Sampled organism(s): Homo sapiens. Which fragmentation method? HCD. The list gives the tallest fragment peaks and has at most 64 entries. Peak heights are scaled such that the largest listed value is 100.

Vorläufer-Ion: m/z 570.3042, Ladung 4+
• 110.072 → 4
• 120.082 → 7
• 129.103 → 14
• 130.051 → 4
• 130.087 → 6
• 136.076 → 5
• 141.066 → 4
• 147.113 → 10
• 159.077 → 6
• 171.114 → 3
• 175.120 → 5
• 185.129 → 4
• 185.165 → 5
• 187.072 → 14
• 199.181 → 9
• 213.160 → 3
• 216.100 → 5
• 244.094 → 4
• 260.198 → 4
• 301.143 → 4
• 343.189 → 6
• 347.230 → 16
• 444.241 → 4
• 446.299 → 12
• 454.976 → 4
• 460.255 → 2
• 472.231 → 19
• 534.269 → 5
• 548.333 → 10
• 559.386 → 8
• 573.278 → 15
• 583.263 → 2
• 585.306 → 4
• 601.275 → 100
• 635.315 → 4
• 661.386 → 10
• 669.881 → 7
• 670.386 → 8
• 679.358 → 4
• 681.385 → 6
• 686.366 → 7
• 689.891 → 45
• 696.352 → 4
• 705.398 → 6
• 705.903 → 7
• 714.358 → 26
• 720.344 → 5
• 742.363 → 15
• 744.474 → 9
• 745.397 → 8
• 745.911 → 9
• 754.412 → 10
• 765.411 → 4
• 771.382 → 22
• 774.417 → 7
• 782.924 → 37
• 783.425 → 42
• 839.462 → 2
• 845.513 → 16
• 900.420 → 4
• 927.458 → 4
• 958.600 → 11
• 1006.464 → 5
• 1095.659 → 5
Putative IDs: {"RWEELGEGPEHLTGQLVSLK": "99%"}
PTMs: none; Molecular formula: C101H160N28O32; Bonds covered: 15 of 19; Protein's organism: Homo sapiens; Measured neutral mass: 2277.188 Da; Residues the ladder does not order: R1-W2, P9-E10, T13-Q15
Peak annotations:
y1: 147.113
y2: 260.198
y3: 347.230
y4: 446.299
y5: 559.386
y8: 845.513
y9: 958.600
y10: 1095.659
y10(2+): 548.333
y12(2+): 661.386
y13(2+): 689.891
y14(2+): 754.412
y15(2+): 782.924
y16(2+): 839.462
b2: 343.189
b3: 472.231
b4: 601.275
b4(2+): 301.143
b5: 714.358
b6: 771.382
b7: 900.420
y1-H2O: 129.103
y1-NH3: 130.087
y15-NH3(2+): 774.417
b4-H2O: 583.263
b5-H2O: 696.352
a3: 444.241
a4: 573.278
a5: 686.366
int. TG-H2O: 141.066
int. TG: 159.077
int. LG: 171.114
int. LV-CO: 185.165
int. GE: 187.072
int. LV: 213.160
int. GEG: 244.094
int. PEHLTG: 635.315
Imm-H: 110.072
y15(2+) 13C: 783.425